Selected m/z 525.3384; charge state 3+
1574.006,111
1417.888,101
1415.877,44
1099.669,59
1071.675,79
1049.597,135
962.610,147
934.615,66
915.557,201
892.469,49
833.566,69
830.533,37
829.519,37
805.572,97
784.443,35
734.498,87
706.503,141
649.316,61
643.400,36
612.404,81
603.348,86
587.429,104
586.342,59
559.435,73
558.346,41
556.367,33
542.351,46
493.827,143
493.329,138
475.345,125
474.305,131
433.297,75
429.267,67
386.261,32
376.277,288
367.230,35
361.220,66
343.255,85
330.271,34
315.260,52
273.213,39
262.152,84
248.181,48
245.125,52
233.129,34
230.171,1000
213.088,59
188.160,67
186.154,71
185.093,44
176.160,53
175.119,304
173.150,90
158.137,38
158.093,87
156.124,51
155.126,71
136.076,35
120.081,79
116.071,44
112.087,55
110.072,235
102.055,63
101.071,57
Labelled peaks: {"230.171": "cleaved tag", "376.277": "y1", "110.072": "imm(H)", "962.610": "b4", "706.503": "a2", "475.345": "y2", "1574.006": "p", "587.429": "b1", "805.572": "a3", "734.498": "b2", "612.404": "y3", "120.081": "imm(F)", "1071.675": "a5", "559.435": "a1", "833.566": "b3", "934.615": "a4", "102.055": "imm(E)", "1099.669": "b5"}
Hits:
1. [+229.1629]-K[+229.1629]FVEHVK[+229.1629], 99%
Mods: a TMT 6/10/11-plex tag on the N-terminus, a TMT 6/10/11-plex tag on K1 and a TMT 6/10/11-plex tag on K7 | Error: -1.7 ppm | Explained intensity: 47% | Bonds covered: 6 of 6 | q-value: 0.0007 | Protein: Cip1-interacting zinc finger protein (CIZ1, Q9ULV3) | Position in protein: 699-705

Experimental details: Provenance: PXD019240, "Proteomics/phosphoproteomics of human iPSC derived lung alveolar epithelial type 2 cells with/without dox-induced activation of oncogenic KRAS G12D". Biological source: Homo sapiens. The protease used was trypsin. Instrument for these spectra: Q Exactive HF-X. Processing: isotope clusters collapsed and converted to charge 1; other peaks left as measured.